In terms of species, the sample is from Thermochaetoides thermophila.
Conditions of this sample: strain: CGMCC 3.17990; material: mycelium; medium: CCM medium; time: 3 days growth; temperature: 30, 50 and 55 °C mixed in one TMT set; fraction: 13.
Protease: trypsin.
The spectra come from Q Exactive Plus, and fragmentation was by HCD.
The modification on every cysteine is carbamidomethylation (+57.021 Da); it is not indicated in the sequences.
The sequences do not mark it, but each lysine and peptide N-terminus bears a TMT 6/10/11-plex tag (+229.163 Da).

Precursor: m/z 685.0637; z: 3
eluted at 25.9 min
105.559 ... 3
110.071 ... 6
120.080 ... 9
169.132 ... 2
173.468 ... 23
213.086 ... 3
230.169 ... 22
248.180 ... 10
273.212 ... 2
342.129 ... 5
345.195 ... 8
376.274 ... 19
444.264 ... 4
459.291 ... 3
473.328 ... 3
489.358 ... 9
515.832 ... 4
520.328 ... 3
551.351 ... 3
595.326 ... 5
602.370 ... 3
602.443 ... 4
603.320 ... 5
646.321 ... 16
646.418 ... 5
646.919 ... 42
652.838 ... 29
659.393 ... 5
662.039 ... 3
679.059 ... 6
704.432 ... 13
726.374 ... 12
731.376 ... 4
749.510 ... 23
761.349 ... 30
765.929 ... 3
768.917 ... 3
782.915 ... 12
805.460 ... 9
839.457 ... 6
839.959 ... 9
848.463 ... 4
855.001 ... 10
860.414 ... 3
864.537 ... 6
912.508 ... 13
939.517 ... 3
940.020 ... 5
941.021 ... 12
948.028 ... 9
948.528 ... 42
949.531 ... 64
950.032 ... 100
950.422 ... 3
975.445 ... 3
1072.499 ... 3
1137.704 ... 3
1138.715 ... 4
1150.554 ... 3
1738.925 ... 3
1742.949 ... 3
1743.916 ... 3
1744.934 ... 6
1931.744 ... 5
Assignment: DVSDDAKDFILK 0.99
Modifications: only the fixed ones
Monoisotopic mass: 2052.1712 Da
Mass error: -0.9 ppm
Share of listed intensity explained: 43%
Cleavages seen: 9 of 11
Protein match: calcium/calmodulin-dependent protein kinase (CTHT_0057770, G0SCM6)
Position in protein: 246-257
Order not fixed by the main ion series: S3-D4, A6-K7
Assigned peaks:
120.080	imm. F
230.169	tag ion
345.195	b1
376.274	y1
444.264	b2
489.358	y2
595.326	b7²⁺
602.443	y3
646.321	b4
646.919	y7²⁺
652.838	b8²⁺
679.059	prec-H2O³⁺
704.432	y8²⁺
726.374	b9²⁺
749.510	y4
761.349	b5
782.915	b10²⁺
805.460	y10²⁺
839.457	b11²⁺
839.959	b11²⁺+i
855.001	y11²⁺
864.537	y5